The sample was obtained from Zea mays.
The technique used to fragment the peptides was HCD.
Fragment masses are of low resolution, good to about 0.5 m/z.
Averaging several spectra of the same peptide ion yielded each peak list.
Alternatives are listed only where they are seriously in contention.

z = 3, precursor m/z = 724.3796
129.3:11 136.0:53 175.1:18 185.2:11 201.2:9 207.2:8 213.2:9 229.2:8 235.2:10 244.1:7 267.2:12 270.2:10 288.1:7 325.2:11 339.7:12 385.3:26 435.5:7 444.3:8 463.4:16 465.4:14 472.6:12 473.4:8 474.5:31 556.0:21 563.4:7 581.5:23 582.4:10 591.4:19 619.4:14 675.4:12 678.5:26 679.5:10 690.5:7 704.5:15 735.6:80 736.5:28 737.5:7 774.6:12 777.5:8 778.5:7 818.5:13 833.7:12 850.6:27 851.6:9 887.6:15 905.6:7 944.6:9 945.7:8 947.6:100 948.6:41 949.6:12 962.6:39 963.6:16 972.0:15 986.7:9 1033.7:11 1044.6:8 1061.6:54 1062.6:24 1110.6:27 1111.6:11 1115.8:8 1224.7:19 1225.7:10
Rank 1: HEPVQLNSGVYPDGPPVPLR [almost certain, 99%]
Mods: none
Chemical formula: C98H151N27O29
Theoretical neutral mass: 2170.1171 Da
Matched intensity: 72%
Bond coverage: 15 of 19
Fragment ions: y1 (175.1); y3 (385.3); y5 (581.5); y6 (678.5); y7 (735.6); y8 (850.6); y9 (947.6); y9++ (474.5); y10 (1110.6); y10++ (556.0); b2 (267.2); b4 (463.4); b5 (591.4); b6 (704.5); b7 (818.5); b8 (905.6); b9 (962.6); b10 (1061.6); b11 (1224.7); b8-H2O (887.6); b10-NH3 (1044.6); a4 (435.5); Y immonium (136.0); y5 isotope (582.4); y6 isotope (679.5); y7 isotope (736.5); y8 isotope (851.6); y9 isotope (948.6); b9 isotope (963.6); b10 isotope (1062.6); y10 isotope (1111.6); b11 isotope (1225.7)